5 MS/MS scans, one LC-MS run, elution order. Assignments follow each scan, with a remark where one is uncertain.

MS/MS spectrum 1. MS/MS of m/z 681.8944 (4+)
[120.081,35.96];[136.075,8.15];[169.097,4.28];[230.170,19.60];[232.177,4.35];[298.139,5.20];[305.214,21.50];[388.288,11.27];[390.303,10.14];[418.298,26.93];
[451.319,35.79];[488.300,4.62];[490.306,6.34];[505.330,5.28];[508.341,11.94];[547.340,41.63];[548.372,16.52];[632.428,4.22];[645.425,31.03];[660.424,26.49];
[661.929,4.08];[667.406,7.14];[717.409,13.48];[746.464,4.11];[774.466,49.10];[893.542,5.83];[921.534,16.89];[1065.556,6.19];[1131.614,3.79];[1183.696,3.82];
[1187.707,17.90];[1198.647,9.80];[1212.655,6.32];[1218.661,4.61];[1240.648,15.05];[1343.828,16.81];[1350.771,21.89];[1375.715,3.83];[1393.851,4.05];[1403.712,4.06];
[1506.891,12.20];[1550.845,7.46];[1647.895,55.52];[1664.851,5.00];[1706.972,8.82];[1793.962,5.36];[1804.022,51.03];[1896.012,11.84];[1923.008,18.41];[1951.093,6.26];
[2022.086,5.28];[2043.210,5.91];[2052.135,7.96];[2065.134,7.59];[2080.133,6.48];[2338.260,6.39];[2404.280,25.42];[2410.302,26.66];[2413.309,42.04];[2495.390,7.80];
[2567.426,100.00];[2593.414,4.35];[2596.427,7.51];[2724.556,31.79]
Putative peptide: [+304.2071]-IEINFPAEYPFK[+304.2071]PPK[+304.2071] + a sodium ion in place of a proton (+21.982 Da) (site open), 90%
Ions assigned:
[120.081,35.96] = Imm-F;[136.075,8.15] = Imm-Y;[169.097,4.28] = ?;[230.170,19.60] = ?;[232.177,4.35] = ?;[298.139,5.20] = ?;[305.214,21.50] = intact tag;[388.288,11.27] = ?;[390.303,10.14] = a1+;[418.298,26.93] = b1+;
[451.319,35.79] = y1+;[488.300,4.62] = ?;[490.306,6.34] = ?;[505.330,5.28] = ?;[508.341,11.94] = ?;[547.340,41.63] = b2+;[548.372,16.52] = y2+;[632.428,4.22] = a3+;[645.425,31.03] = y3+;[660.424,26.49] = b3+;
[661.929,4.08] = ?;[667.406,7.14] = ?;[717.409,13.48] = ?;[746.464,4.11] = ?;[774.466,49.10] = b4+;[893.542,5.83] = a5+;[921.534,16.89] = b5+;[1065.556,6.19] = ?;[1131.614,3.79] = ?;[1183.696,3.82] = ?;
[1187.707,17.90] = ?;[1198.647,9.80] = ?;[1212.655,6.32] = a8+;[1218.661,4.61] = ?;[1240.648,15.05] = b8+;[1343.828,16.81] = ?;[1350.771,21.89] = ?;[1375.715,3.83] = a9+;[1393.851,4.05] = ?;[1403.712,4.06] = b9+;
[1506.891,12.20] = ?;[1550.845,7.46] = ?;[1647.895,55.52] = ?;[1664.851,5.00] = ?;[1706.972,8.82] = y9+;[1793.962,5.36] = ?;[1804.022,51.03] = y10+;[1896.012,11.84] = ?;[1923.008,18.41] = ?;[1951.093,6.26] = y11+;
[2022.086,5.28] = ?;[2043.210,5.91] = ?;[2052.135,7.96] = a12+;[2065.134,7.59] = y12+;[2080.133,6.48] = b12+;[2338.260,6.39] = ?;[2404.280,25.42] = ?;[2410.302,26.66] = ?;[2413.309,42.04] = ?;[2495.390,7.80] = ?;
[2567.426,100.00] = ?;[2593.414,4.35] = ?;[2596.427,7.51] = ?;[2724.556,31.79] = parent+

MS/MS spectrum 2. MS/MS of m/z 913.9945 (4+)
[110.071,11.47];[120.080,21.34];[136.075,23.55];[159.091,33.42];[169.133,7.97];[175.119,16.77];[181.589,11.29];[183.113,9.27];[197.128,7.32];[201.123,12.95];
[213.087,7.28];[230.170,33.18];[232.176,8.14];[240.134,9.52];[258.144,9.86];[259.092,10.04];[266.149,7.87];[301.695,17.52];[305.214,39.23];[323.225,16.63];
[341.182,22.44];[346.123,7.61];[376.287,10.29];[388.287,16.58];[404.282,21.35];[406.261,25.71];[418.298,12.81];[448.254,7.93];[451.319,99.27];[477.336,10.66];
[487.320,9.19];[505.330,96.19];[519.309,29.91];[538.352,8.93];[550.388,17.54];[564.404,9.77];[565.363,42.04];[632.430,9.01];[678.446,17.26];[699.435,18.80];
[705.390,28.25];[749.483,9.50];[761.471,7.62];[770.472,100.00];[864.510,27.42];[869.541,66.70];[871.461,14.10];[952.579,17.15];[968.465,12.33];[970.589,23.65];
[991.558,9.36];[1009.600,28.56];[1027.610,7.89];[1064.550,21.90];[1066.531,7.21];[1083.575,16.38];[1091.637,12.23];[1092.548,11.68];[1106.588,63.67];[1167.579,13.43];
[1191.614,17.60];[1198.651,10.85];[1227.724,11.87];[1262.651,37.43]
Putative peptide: [+304.2071]-TVPPAVTGVTFLSGGQSEEEASINLN[+0.9840]AINK[+304.2071], 85% / something unlisted, 15%
Monoisotopic mass: 3651.9493 Da; Precursor error: -0.1 ppm
Ions assigned:
[110.071,11.47] = ?;[120.080,21.34] = Imm-F;[136.075,23.55] = ?;[159.091,33.42] = ?;[169.133,7.97] = internal VP-CO;[175.119,16.77] = ?;[181.589,11.29] = ?;[183.113,9.27] = internal VT-H2O;[197.128,7.32] = internal VP;[201.123,12.95] = internal VT;
[213.087,7.28] = ?;[230.170,33.18] = ?;[232.176,8.14] = ?;[240.134,9.52] = internal VTG-H2O;[258.144,9.86] = internal VTG;[259.092,10.04] = internal EE;[266.149,7.87] = internal PPA;[301.695,17.52] = ?;[305.214,39.23] = intact tag;[323.225,16.63] = ?;
[341.182,22.44] = ?;[346.123,7.61] = internal SEE;[376.287,10.29] = ?;[388.287,16.58] = ?;[404.282,21.35] = ?;[406.261,25.71] = b1+;[418.298,12.81] = ?;[448.254,7.93] = ?;[451.319,99.27] = y1+;[477.336,10.66] = a2+;
[487.320,9.19] = b2-H2O+;[505.330,96.19] = b2+;[519.309,29.91] = ?;[538.352,8.93] = ?;[550.388,17.54] = ?;[564.404,9.77] = ?;[565.363,42.04] = y2+;[632.430,9.01] = ?;[678.446,17.26] = y3+;[699.435,18.80] = b4+;
[705.390,28.25] = ?;[749.483,9.50] = y4+;[761.471,7.62] = ?;[770.472,100.00] = b5+;[864.510,27.42] = y5+;[869.541,66.70] = b6+;[871.461,14.10] = ?;[952.579,17.15] = b7-H2O+;[968.465,12.33] = ?;[970.589,23.65] = b7+;
[991.558,9.36] = ?;[1009.600,28.56] = b8-H2O+;[1027.610,7.89] = b8+;[1064.550,21.90] = ?;[1066.531,7.21] = ?;[1083.575,16.38] = ?;[1091.637,12.23] = y7+;[1092.548,11.68] = ?;[1106.588,63.67] = ?;[1167.579,13.43] = ?;
[1191.614,17.60] = ?;[1198.651,10.85] = ?;[1227.724,11.87] = b10+;[1262.651,37.43] = ?

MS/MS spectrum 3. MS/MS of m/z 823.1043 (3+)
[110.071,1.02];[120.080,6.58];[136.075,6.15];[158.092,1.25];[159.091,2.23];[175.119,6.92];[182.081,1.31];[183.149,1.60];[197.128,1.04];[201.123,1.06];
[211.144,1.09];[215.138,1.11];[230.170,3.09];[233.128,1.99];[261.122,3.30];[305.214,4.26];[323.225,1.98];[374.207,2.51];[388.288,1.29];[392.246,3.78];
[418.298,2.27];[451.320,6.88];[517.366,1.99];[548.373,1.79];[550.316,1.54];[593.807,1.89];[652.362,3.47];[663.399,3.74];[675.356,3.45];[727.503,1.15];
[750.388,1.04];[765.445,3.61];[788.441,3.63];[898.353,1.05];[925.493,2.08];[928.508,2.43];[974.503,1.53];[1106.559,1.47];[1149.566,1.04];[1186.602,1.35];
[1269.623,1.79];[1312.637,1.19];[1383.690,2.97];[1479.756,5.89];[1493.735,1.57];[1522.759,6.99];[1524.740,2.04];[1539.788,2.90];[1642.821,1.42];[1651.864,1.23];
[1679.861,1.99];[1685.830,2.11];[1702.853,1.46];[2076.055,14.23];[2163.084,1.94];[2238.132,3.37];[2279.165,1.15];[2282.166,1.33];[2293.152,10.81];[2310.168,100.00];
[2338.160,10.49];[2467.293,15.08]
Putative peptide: [+304.2071]-SPYLYPLYGLGELPQGFAR and a sodium ion in place of a proton (+21.982 Da), position not fixed by the fragments, 40% / something unlisted, 60%
Ions assigned:
[110.071,1.02] = ?;[120.080,6.58] = Imm-F;[136.075,6.15] = Imm-Y;[158.092,1.25] = y1-NH3+;[159.091,2.23] = ?;[175.119,6.92] = y1+;[182.081,1.31] = ?;[183.149,1.60] = ?;[197.128,1.04] = ?;[201.123,1.06] = ?;
[211.144,1.09] = ?;[215.138,1.11] = ?;[230.170,3.09] = ?;[233.128,1.99] = ?;[261.122,3.30] = ?;[305.214,4.26] = intact tag;[323.225,1.98] = ?;[374.207,2.51] = internal PYL;[388.288,1.29] = ?;[392.246,3.78] = b1+;
[418.298,2.27] = ?;[451.320,6.88] = ?;[517.366,1.99] = ?;[548.373,1.79] = ?;[550.316,1.54] = ?;[593.807,1.89] = ?;[652.362,3.47] = b3+;[663.399,3.74] = ?;[675.356,3.45] = y6+;[727.503,1.15] = ?;
[750.388,1.04] = ?;[765.445,3.61] = b4+;[788.441,3.63] = y7+;[898.353,1.05] = ?;[925.493,2.08] = ?;[928.508,2.43] = b5+;[974.503,1.53] = ?;[1106.559,1.47] = ?;[1149.566,1.04] = y11-NH3+;[1186.602,1.35] = ?;
[1269.623,1.79] = ?;[1312.637,1.19] = y12-NH3+;[1383.690,2.97] = ?;[1479.756,5.89] = ?;[1493.735,1.57] = ?;[1522.759,6.99] = y14-NH3+;[1524.740,2.04] = ?;[1539.788,2.90] = y14+;[1642.821,1.42] = ?;[1651.864,1.23] = a12+;
[1679.861,1.99] = b12+;[1685.830,2.11] = y15-NH3+;[1702.853,1.46] = y15+;[2076.055,14.23] = y18+;[2163.084,1.94] = ?;[2238.132,3.37] = ?;[2279.165,1.15] = ?;[2282.166,1.33] = ?;[2293.152,10.81] = ?;[2310.168,100.00] = ?;
[2338.160,10.49] = ?;[2467.293,15.08] = parent+

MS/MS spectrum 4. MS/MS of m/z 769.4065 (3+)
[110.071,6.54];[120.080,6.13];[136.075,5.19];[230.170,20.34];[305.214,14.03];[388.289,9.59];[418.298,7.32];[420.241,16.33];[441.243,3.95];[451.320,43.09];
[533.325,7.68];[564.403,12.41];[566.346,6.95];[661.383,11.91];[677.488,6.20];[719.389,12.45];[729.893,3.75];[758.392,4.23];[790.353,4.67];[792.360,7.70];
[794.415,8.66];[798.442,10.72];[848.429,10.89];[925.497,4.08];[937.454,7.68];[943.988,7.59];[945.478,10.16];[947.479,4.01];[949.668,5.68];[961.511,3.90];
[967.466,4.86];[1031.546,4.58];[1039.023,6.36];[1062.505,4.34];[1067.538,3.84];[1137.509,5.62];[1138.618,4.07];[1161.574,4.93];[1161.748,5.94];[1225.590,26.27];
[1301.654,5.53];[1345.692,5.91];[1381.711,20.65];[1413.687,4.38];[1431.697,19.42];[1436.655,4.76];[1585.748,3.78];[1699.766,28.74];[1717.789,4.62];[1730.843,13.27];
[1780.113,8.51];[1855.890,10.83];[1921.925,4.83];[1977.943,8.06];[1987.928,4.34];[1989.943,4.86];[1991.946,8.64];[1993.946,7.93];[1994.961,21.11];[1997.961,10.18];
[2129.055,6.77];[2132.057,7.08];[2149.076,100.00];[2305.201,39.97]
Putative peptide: [+304.2071]-DLADELALVDVMEDK[+304.2071] with a sodium ion in place of a proton (+21.982 Da) (unlocalised), 90%
Ions assigned:
[110.071,6.54] = ?;[120.080,6.13] = ?;[136.075,5.19] = ?;[230.170,20.34] = ?;[305.214,14.03] = intact tag;[388.289,9.59] = ?;[418.298,7.32] = ?;[420.241,16.33] = b1+;[441.243,3.95] = ?;[451.320,43.09] = y1+;
[533.325,7.68] = b2+;[564.403,12.41] = ?;[566.346,6.95] = y2+;[661.383,11.91] = ?;[677.488,6.20] = ?;[719.389,12.45] = b4+;[729.893,3.75] = y10++;[758.392,4.23] = ?;[790.353,4.67] = ?;[792.360,7.70] = ?;
[794.415,8.66] = y11++;[798.442,10.72] = ?;[848.429,10.89] = b5+;[925.497,4.08] = y5+;[937.454,7.68] = ?;[943.988,7.59] = y14++;[945.478,10.16] = ?;[947.479,4.01] = ?;[949.668,5.68] = ?;[961.511,3.90] = b6+;
[967.466,4.86] = ?;[1031.546,4.58] = ?;[1039.023,6.36] = ?;[1062.505,4.34] = y6+;[1067.538,3.84] = ?;[1137.509,5.62] = ?;[1138.618,4.07] = ?;[1161.574,4.93] = y7+;[1161.748,5.94] = ?;[1225.590,26.27] = ?;
[1301.654,5.53] = ?;[1345.692,5.91] = y9+;[1381.711,20.65] = b10+;[1413.687,4.38] = ?;[1431.697,19.42] = ?;[1436.655,4.76] = ?;[1585.748,3.78] = ?;[1699.766,28.74] = ?;[1717.789,4.62] = ?;[1730.843,13.27] = ?;
[1780.113,8.51] = ?;[1855.890,10.83] = b14+;[1921.925,4.83] = ?;[1977.943,8.06] = ?;[1987.928,4.34] = ?;[1989.943,4.86] = ?;[1991.946,8.64] = ?;[1993.946,7.93] = ?;[1994.961,21.11] = ?;[1997.961,10.18] = ?;
[2129.055,6.77] = ?;[2132.057,7.08] = ?;[2149.076,100.00] = ?;[2305.201,39.97] = ?

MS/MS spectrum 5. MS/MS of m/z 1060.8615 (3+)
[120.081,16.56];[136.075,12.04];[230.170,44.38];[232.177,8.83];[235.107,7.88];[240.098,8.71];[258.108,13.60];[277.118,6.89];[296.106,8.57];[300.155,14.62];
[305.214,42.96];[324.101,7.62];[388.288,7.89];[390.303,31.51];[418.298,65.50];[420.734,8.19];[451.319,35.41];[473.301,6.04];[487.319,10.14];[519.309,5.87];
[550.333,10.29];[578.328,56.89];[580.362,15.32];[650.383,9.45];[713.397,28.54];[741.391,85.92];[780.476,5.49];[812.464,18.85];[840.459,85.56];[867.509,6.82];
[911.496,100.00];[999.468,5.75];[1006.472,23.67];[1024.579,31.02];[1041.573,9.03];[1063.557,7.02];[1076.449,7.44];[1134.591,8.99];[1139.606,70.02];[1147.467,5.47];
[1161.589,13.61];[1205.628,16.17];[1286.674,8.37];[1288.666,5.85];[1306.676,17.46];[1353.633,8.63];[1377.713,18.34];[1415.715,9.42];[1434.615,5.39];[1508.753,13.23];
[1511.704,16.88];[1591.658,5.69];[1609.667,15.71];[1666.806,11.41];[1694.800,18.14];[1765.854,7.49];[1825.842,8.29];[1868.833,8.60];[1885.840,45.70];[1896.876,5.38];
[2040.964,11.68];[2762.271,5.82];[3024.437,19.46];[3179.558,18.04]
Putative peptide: no peptide assigned

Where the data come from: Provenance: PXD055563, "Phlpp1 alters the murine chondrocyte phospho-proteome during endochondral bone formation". The sample under study is from Mus musculus. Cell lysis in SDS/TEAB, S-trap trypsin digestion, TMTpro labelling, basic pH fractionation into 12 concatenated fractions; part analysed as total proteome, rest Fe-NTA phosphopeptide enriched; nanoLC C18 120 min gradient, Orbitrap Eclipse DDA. Recorded for this sample: material: chondrocytes; extract: total protein (unenriched); fraction: 05. Digestion protease: trypsin.